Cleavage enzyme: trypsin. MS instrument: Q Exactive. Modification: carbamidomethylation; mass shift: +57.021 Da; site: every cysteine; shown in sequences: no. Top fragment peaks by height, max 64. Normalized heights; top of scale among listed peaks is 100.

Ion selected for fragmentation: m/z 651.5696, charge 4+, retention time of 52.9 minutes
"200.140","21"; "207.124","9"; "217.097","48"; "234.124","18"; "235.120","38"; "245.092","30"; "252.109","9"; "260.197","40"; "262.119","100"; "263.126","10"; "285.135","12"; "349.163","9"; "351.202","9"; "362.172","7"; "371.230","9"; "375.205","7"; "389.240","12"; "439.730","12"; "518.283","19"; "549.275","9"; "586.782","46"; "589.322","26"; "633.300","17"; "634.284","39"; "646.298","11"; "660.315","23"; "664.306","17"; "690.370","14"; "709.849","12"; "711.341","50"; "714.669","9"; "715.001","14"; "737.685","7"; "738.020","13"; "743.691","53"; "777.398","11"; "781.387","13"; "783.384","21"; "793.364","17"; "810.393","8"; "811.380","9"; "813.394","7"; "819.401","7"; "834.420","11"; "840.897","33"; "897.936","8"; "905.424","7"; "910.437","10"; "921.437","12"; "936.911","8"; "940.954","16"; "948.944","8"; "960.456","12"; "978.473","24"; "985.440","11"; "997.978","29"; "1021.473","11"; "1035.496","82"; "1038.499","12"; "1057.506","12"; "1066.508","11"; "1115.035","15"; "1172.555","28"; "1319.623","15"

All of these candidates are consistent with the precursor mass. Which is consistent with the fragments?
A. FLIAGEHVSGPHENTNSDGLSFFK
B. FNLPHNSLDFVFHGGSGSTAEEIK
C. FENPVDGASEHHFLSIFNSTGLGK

Best fit: B

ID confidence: very strong
Ion assignments:
| m/z | ion |
|---|---|
| 207.124 | PH-CO internal |
| 234.124 | a2 |
| 235.120 | PH internal |
| 245.092 | b2-NH3 |
| 252.109 | HN internal |
| 260.197 | y2 |
| 262.119 | b2 |
| 263.126 | b2 M+1 |
| 285.135 | FH internal |
| 349.163 | PHN internal |
| 362.172 | DFV internal |
| 371.230 | y3-H2O |
| 375.205 | b3 |
| 389.240 | y3 |
| 518.283 | y4 |
| 549.275 | PHNSL internal |
| 586.782 | y12++ |
| 589.322 | y5 |
| 660.315 | y13++ |
| 664.306 | PHNSLD internal |
| 690.370 | y6 |
| 709.849 | y14++ |
| 711.341 | y20+++ |
| 743.691 | y21+++ |
| 777.398 | y7 |
| 781.387 | y22+++ |
| 783.384 | y15++ |
| 793.364 | b7-NH3 |
| 810.393 | b7 |
| 813.394 | b14++ |
| 819.401 | y23+++ |
| 834.420 | y8 |
| 840.897 | y16++ |
| 905.424 | b17-NH3++ |
| 940.954 | y18++ |
| 948.944 | b18-NH3++ |
| 960.456 | y10-H2O |
| 978.473 | y10 |
| 997.978 | y19++ |
| 1021.473 | b9-NH3 |
| 1035.496 | y11 |
| 1038.499 | b9 |
| 1057.506 | y20-H2O++ |
| 1066.508 | y20++ |
| 1115.035 | y21++ |
| 1172.555 | y12 |
| 1319.623 | y13 |